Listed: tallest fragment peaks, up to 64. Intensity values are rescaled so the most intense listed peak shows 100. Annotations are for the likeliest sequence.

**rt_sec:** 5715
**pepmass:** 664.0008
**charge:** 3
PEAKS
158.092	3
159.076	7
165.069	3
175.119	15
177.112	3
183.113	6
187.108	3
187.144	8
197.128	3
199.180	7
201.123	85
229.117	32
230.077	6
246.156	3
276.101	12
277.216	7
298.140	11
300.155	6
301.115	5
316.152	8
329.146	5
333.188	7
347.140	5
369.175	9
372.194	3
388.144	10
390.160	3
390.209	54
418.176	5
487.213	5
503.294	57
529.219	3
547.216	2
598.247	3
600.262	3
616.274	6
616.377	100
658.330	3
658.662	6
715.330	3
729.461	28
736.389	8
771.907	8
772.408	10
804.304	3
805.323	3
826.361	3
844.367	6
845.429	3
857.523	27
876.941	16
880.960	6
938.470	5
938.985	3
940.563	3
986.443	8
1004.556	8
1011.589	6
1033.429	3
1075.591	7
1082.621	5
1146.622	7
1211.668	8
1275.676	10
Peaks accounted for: 175.119 y1 | 246.156 y2 | 333.188 y3 | 390.209 y4 | 503.294 y5 | 616.377 y6 | 729.461 y7 | 857.523 y8 | 1004.556 y9 | 1075.591 y10 | 1146.622 y11 | 1275.676 y12 | 229.117 b2 | 316.152 b3 | 715.330 b7 | 844.367 b8 | 986.443 b10 | 158.092 y1-NH3 | 940.563 y9-CH4SO | 1011.589 y10-CH4SO | 1211.668 y12-CH4SO | 736.389 y14-H2O²⁺ | 298.140 b3-H2O | 369.175 b4-H2O | 598.247 b6-H2O | 826.361 b8-H2O | 201.123 a2 | 658.330 precursor-NH3³⁺ | 159.076 int. SA | 230.077 int. ND | 276.101 int. M(ox)Q | 300.155 int. VEA | 301.115 int. AND | 329.146 int. NDV | 347.140 int. AM(ox)Q | 388.144 int. SAND | 418.176 int. AAM(ox)Q | 658.662 precursor-NH3³⁺+i
Peptide candidates:
1) DLSANDVEAAM(ox)QIILGSAR: very strong, 99%
PTMs: oxidation on M11 | Molecular formula: C82H140N24O31S | Intensity explained: 82% | Bonds covered: 14 of 18 | Taxon: Paracoccus denitrificans | Precursor neutral mass: 1988.981 Da | Residues whose order the peaks leave open: D1-L2, A4-V7

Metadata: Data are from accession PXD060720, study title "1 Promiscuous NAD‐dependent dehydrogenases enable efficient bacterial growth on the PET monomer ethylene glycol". The sample material stems from Paracoccus denitrificans SD1. Sample details: material: cells. Digested with trypsin. Spectra were acquired by HCD fragmentation; the instrument was Orbitrap Exploris 480.